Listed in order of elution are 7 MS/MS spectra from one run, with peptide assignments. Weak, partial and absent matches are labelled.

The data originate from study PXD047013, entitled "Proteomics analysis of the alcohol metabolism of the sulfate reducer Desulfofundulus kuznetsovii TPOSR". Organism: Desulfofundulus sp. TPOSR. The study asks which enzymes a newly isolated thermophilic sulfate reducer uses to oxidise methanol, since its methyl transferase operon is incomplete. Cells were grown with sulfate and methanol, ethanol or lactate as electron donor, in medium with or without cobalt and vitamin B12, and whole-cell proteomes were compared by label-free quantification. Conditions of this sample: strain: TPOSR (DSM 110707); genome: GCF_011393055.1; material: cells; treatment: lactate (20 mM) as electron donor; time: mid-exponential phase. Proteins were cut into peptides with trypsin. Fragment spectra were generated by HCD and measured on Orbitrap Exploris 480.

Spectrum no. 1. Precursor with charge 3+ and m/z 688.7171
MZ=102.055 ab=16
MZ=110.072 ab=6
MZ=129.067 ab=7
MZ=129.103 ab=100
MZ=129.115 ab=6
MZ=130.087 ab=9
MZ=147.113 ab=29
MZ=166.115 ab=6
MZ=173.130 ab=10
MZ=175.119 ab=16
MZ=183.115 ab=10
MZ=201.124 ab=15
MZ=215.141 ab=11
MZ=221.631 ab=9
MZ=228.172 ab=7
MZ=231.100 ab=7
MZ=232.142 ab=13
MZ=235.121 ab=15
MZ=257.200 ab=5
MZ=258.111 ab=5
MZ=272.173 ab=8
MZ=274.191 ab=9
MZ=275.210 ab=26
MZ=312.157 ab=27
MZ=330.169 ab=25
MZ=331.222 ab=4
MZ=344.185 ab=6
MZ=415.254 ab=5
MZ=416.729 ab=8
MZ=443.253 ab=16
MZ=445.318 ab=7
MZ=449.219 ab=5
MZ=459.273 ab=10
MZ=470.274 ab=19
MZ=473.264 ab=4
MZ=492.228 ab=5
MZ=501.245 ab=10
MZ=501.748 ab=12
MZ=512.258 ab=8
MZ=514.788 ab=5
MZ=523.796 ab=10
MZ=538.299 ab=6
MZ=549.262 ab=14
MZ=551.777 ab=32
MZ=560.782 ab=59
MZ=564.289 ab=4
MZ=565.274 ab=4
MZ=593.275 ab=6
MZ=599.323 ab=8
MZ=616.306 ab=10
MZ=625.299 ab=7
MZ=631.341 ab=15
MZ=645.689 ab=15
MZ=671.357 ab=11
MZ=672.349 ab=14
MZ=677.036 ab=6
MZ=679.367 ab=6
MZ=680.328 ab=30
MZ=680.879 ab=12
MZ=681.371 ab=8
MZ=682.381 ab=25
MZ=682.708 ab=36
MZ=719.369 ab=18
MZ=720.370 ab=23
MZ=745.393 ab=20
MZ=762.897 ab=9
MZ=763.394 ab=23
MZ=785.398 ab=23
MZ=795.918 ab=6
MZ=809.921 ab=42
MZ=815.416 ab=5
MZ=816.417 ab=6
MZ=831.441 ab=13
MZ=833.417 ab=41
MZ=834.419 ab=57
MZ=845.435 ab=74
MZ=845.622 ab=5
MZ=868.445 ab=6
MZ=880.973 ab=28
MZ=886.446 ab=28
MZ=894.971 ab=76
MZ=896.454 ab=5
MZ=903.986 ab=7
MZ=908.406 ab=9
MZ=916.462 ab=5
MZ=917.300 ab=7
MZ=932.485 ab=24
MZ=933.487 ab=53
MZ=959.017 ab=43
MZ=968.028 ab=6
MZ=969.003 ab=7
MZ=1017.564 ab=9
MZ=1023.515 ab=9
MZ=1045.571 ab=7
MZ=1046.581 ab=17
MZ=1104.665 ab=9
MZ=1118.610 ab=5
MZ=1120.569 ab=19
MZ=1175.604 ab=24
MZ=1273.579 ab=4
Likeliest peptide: unassigned

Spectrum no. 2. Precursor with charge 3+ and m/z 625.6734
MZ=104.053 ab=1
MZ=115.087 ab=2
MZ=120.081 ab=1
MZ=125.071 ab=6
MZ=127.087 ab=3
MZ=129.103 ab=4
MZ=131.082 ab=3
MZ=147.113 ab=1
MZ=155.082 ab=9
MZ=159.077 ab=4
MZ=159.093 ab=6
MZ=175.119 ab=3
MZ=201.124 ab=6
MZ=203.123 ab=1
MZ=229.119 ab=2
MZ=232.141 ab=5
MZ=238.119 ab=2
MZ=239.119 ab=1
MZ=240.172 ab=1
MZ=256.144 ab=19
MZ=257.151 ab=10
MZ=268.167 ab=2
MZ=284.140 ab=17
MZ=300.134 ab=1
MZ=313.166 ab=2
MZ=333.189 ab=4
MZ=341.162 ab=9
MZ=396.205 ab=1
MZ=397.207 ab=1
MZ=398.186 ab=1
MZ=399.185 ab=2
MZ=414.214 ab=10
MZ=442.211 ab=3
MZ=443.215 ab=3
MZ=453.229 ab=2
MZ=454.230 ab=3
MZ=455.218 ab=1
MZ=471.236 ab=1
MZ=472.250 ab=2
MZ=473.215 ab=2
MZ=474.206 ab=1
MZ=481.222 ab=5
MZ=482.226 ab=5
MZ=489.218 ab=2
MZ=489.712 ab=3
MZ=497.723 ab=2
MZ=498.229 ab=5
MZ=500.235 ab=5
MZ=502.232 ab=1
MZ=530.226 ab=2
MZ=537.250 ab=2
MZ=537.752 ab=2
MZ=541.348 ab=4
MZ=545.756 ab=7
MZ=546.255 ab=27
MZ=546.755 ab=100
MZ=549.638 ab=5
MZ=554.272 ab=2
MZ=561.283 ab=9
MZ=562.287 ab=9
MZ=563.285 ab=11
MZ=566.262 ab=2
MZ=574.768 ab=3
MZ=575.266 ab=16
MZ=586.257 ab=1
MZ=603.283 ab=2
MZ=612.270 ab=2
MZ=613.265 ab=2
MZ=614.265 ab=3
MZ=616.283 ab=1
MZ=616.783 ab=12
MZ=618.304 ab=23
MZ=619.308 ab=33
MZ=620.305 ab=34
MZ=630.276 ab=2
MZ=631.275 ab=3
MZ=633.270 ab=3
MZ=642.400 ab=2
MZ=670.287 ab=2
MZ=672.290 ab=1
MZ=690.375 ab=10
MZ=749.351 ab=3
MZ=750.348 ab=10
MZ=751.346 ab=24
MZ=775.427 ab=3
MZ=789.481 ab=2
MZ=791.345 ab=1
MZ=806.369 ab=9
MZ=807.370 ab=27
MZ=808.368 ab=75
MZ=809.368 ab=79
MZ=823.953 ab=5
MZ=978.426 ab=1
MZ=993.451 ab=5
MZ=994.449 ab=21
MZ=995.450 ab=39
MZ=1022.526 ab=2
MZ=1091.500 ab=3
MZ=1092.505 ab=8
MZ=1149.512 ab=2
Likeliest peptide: not identified

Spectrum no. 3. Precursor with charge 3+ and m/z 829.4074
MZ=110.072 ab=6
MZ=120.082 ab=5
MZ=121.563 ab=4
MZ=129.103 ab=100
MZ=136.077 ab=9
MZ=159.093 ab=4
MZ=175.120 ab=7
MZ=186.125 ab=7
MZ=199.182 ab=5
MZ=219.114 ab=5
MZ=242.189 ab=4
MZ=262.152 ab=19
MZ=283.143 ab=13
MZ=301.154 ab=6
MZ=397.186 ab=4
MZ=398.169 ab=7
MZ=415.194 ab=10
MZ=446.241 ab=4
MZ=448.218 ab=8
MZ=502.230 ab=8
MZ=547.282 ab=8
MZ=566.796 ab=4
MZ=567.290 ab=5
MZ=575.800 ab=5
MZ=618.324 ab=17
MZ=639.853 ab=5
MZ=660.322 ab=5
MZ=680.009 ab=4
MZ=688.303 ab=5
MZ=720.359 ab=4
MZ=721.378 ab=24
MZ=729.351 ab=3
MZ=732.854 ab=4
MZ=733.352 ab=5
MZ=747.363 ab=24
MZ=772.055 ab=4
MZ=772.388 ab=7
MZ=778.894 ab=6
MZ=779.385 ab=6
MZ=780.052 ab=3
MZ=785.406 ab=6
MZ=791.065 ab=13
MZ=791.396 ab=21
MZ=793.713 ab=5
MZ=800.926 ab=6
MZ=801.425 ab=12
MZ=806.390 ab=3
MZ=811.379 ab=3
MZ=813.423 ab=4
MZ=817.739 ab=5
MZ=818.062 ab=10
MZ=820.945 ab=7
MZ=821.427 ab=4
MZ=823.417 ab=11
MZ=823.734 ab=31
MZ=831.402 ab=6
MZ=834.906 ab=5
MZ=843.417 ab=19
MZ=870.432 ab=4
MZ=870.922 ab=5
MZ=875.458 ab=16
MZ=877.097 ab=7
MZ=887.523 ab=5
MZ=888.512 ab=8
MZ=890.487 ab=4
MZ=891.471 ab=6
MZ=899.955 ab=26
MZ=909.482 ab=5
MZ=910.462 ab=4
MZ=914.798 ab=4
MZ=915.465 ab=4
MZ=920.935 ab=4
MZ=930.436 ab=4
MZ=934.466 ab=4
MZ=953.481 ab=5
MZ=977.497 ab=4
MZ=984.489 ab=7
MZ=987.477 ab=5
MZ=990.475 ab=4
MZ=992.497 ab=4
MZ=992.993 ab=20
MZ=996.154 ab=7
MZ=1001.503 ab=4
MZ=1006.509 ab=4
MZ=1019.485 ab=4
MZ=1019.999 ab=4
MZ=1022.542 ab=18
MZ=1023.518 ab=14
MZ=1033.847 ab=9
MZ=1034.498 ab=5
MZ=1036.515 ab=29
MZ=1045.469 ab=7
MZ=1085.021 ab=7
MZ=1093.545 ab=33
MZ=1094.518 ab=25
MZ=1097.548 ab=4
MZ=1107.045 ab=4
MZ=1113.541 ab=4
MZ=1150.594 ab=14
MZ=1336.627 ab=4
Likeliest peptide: no peptide assigned

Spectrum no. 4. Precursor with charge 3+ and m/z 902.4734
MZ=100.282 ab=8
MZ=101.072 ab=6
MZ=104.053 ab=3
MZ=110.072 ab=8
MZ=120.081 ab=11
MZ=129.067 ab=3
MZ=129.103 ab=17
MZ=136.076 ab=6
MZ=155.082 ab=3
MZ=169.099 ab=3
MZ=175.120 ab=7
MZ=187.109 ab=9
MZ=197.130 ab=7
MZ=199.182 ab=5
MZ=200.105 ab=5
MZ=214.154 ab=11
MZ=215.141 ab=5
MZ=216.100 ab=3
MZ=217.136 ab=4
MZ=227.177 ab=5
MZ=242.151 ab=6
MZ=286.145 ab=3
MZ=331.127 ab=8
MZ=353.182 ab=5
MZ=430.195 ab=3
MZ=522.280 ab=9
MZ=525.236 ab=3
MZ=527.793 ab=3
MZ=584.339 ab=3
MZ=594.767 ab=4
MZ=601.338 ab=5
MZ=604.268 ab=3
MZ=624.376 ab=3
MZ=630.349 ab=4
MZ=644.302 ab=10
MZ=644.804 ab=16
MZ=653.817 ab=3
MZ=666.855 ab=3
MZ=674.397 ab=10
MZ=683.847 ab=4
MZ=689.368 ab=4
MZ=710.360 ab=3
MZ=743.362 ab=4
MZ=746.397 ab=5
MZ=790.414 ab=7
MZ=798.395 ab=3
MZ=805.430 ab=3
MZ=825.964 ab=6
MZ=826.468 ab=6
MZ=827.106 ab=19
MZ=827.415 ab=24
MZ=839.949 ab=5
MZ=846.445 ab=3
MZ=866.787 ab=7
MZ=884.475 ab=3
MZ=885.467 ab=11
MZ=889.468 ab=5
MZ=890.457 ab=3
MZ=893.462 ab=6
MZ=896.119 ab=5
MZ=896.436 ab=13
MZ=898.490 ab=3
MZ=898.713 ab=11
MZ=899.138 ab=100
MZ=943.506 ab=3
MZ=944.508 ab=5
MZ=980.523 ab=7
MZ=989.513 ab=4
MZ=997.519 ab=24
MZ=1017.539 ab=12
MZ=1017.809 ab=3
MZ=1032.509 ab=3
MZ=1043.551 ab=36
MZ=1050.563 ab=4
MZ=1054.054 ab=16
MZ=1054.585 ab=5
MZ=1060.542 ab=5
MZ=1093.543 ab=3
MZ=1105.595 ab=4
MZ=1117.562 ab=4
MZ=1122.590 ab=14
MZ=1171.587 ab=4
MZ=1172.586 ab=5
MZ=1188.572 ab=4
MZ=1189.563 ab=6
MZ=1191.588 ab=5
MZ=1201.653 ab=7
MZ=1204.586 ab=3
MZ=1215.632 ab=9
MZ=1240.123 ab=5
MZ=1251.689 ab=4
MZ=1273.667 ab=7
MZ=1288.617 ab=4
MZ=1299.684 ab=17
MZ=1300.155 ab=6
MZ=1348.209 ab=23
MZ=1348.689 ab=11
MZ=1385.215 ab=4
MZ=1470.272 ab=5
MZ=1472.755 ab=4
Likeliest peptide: unknown

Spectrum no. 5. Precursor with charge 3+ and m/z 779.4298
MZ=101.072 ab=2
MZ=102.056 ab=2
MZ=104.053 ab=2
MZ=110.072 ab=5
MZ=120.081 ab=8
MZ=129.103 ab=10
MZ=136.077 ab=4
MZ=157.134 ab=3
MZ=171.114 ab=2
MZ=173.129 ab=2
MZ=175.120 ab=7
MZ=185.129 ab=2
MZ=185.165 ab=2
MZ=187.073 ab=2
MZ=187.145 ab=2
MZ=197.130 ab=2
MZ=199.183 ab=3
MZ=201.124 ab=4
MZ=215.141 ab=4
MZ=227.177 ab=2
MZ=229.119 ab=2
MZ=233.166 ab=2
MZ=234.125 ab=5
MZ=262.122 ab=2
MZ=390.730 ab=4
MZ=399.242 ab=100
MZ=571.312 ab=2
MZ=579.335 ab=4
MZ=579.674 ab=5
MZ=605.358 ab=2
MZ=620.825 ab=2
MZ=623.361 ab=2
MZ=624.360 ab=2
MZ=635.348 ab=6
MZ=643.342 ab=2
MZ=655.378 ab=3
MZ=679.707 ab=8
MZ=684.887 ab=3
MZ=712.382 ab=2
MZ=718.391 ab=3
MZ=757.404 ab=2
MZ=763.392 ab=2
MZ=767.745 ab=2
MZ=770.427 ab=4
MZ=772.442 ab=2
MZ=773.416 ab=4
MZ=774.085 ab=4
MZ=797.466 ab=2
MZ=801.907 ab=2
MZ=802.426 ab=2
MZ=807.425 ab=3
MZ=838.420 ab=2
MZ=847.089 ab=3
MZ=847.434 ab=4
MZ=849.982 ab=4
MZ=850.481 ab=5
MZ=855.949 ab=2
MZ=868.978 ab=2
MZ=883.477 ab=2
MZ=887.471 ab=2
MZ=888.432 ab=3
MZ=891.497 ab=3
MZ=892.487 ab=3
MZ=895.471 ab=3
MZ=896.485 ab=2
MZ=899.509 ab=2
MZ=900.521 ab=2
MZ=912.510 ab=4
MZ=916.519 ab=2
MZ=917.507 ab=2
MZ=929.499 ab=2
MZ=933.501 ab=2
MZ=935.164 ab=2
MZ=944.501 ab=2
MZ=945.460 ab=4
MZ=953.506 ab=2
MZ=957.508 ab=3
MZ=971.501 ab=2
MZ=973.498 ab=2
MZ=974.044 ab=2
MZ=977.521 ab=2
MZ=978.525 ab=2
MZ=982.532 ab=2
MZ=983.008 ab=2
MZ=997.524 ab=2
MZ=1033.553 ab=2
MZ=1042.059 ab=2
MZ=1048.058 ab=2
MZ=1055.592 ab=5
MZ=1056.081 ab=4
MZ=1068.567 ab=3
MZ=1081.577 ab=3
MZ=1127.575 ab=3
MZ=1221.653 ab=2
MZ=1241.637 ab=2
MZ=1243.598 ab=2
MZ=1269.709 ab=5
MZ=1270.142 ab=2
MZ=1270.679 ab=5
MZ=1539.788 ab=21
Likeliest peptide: ALDWDRQIELALDPGRAGALR
Posterior probability: 0.50
Next best: n/a
Fragment assignments: Imm-Q = 101.072, Imm-E = 102.056, a2+ = 157.134, y1+ = 175.120, b2+ = 185.129, LD-CO internal = 201.124, LD internal = 229.119, y8-NH3++ = 390.730, y8++ = 399.242, y12++ = 605.358, b10++ = 620.825, y18+++ = 679.707, precursor-H2O+++ = 773.416, b15++ = 847.434, y9-NH3+ = 895.471, y9+ = 912.510, y17-NH3++ = 917.507, b20++ = 1081.577, b13+ = 1539.788

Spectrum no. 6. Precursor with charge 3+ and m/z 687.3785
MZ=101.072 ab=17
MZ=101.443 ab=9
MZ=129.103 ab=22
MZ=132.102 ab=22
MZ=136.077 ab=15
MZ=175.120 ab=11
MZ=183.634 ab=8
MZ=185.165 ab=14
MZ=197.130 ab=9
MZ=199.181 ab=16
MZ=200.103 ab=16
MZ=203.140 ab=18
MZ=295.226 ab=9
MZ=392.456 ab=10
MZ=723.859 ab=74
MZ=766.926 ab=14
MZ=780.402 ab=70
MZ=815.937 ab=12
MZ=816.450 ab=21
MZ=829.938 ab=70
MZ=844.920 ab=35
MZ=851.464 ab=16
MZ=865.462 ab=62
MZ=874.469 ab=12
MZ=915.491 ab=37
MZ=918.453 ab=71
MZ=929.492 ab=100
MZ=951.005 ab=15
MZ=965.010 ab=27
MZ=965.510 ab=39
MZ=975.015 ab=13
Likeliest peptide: ELNFRALERGMELVAQAI
Posterior probability: 0.90
Next best: n/a
Modifications: none
Precursor mass error: +12.2 ppm
Bond coverage: 7 of 17
From protein: 2-oxoglutarate ferredoxin oxidoreductase subunit gamma (SAMN02745219_02102, A0A1M6HU81)
Fragment assignments: Imm-Q = 101.072, y1+ = 132.102, AQ internal = 200.103, y2+ = 203.140, b12++ = 723.859, b13++ = 780.402, b14++ = 829.938, b15++ = 865.462, y8+ = 874.469, b16++ = 929.492, b17++ = 965.010, b17++ isotope = 965.510

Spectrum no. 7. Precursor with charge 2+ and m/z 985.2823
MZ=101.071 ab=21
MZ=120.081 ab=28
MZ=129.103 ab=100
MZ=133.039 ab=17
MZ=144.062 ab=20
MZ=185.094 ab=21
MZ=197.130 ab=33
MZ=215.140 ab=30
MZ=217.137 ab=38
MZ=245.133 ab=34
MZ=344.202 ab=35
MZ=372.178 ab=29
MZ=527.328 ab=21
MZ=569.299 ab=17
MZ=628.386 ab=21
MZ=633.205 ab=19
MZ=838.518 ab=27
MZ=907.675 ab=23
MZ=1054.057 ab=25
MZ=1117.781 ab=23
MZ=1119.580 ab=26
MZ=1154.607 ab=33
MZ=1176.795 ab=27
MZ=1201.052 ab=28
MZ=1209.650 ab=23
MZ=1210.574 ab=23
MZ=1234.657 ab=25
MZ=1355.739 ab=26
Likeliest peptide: unidentified